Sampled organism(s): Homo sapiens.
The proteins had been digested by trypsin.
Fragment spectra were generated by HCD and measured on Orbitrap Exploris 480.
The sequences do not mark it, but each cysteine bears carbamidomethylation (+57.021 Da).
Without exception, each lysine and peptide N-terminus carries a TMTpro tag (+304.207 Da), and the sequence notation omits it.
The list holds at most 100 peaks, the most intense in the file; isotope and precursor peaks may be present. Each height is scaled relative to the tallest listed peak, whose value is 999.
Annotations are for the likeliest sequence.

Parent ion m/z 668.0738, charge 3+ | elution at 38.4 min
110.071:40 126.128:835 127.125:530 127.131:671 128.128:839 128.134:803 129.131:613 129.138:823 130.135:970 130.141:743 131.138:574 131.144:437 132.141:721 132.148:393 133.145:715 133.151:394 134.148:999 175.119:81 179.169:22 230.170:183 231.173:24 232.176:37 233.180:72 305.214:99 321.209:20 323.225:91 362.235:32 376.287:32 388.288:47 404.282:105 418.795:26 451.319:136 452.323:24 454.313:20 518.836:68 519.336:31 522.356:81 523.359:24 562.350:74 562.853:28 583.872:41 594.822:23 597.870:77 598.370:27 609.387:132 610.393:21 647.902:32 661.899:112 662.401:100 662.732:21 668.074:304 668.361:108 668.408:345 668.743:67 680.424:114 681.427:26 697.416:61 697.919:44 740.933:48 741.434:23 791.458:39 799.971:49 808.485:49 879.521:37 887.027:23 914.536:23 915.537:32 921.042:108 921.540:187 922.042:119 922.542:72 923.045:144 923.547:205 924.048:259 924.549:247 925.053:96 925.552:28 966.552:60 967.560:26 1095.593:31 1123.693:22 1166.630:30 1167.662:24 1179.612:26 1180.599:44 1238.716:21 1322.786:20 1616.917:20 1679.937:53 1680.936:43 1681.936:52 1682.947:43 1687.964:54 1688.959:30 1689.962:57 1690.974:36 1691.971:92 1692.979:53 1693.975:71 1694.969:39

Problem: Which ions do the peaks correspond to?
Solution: reporter ion 126.128; reporter ion 127.125; reporter ion 127.131; reporter ion 128.128; reporter ion 128.134; reporter ion 129.131; reporter ion 129.138; reporter ion 130.135; reporter ion 130.141; reporter ion 131.138; reporter ion 131.144; reporter ion 132.141; reporter ion 132.148; reporter ion 133.145; reporter ion 133.151; reporter ion 134.148; tag ion 305.214; a1 376.287; b1 404.282; b2^2 418.795; y1 451.319; y1 M+1 452.323; b3^2 454.313; b4^2 518.836; b4^2 M+1 519.336; y2 522.356; y2 M+1 523.359; b5^2 562.350; b5^2 M+1 562.853; b6^2 597.870; b6^2 M+1 598.370; y3 609.387; y3 M+1 610.393; b7^2 661.899; b7^2 M+1 662.401; precursor^3 668.074; precursor^3 M+1 668.408; precursor^3 M+2 668.743; y4 680.424; y4 M+1 681.427; b8^2 697.416; b8^2 M+1 697.919; b9^2 740.933; b9^2 M+1 741.434; y5-17 791.458; y10^2 799.971; y5 808.485; y6 879.521; y7 966.552; y7 M+1 967.560; y8 1095.593; b5 1123.693; y9 1166.630; b7 1322.786

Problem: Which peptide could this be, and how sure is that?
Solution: VKAESAQASAK
Est. probability: 0.99
Competing matches: n/a

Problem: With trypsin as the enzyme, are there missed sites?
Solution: Missed cleavage count: 1; located after K2.